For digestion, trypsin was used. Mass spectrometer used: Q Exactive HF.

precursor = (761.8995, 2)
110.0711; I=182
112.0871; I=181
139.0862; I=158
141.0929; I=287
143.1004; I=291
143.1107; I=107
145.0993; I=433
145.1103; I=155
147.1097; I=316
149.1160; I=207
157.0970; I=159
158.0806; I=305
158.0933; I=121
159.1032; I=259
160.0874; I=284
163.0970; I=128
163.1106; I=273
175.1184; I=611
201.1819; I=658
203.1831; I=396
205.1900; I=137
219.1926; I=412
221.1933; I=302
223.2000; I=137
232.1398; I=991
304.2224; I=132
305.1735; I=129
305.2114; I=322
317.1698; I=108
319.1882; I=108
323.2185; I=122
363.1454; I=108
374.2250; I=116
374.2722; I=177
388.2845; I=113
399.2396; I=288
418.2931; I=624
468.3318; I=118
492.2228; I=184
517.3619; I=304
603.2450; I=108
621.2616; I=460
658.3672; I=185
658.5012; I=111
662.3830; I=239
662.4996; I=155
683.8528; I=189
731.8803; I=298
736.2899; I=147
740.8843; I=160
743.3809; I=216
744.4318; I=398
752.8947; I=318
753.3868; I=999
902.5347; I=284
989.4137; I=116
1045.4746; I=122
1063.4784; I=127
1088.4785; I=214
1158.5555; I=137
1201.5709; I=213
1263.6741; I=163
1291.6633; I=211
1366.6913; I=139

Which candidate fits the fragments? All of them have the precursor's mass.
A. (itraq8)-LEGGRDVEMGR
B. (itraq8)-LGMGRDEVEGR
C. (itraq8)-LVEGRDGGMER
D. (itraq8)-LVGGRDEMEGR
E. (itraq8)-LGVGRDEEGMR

Choice D ((itraq8)-LVGGRDEMEGR). Matches (b and y ions) = 5 for A, 4 for B, 4 for C, 9 for D and 6 for E.

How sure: high, 99%
What each peak is:
175.1184	y1
232.1398	y2
492.2228	y4
621.2616	y5
736.2899	y6
418.2931	b1
517.3619	b2
902.5347	b6
1291.6633	b9
158.0933	y1-NH3
603.2450	y5-H2O
989.4137	y9-NH3
1088.4785	y10-NH3
752.8947	precursor-H2O++
753.3868	precursor-NH3++
112.0871	imm. R-NH3
305.2114	cleaved tag